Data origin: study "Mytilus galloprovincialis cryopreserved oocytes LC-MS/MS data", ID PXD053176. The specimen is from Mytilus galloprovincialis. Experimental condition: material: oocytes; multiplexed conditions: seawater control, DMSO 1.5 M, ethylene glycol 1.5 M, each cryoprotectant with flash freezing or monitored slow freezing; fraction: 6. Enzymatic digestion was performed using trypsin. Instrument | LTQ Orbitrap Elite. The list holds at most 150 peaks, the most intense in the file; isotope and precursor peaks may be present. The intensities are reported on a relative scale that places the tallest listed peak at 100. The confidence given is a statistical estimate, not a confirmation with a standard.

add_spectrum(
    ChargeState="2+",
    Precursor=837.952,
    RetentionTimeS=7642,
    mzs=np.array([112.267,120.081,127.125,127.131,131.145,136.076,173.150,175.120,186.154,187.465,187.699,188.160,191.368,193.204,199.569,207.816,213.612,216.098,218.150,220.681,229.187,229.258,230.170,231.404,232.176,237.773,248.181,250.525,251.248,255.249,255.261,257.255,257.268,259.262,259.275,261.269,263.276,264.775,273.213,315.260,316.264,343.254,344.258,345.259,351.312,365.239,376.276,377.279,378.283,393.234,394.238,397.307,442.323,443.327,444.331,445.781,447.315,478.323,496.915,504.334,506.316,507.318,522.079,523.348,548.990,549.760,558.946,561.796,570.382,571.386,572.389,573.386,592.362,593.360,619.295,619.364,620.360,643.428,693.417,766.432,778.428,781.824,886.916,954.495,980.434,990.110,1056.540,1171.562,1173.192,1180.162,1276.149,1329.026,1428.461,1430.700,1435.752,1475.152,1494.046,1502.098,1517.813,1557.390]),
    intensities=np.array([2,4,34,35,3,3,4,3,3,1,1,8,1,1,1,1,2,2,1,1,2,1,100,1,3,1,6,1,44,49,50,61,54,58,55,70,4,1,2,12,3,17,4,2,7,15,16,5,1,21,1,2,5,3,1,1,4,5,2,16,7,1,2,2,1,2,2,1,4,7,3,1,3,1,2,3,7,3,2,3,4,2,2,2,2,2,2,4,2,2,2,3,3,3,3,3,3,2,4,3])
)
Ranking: {"[+229.1629]-YINTGMFDGAK[+229.1629]": "probable"}
Chemical formula: C70[13C]8H121N15[15N]2O21S | Monoisotopic mass: 1673.8853 Da | Intensity explained: 32% | Protein match: All-trans-retinol dehydrogenase (NAD+) (MGAL_10B071857, A0A8B6CKL4) | Location: 225-235 | Organism: Mytilus galloprovincialis | Measured neutral mass: 1673.889 Da | Peptide ends: one end was not made by the enzyme | Order not fixed by the main ion series: none
Annotated peaks: [(120.081, "immonium F"), (127.125, "reporter ion"), (127.131, "reporter ion"), (131.145, "reporter ion"), (136.076, "immonium Y"), (230.170, "cleaved tag"), (365.239, "a1"), (376.276, "y1"), (377.279, "y1 iso1"), (378.283, "y1 iso2"), (393.234, "b1"), (394.238, "b1 iso1"), (447.315, "y2"), (478.323, "a2"), (504.334, "y3"), (506.316, "b2"), (507.318, "b2 iso1"), (592.362, "a3"), (593.360, "a3 iso1"), (619.364, "y4"), (620.360, "b3"), (766.432, "y5"), (778.428, "b5"), (954.495, "y7"), (1056.540, "b7"), (1171.562, "b8")]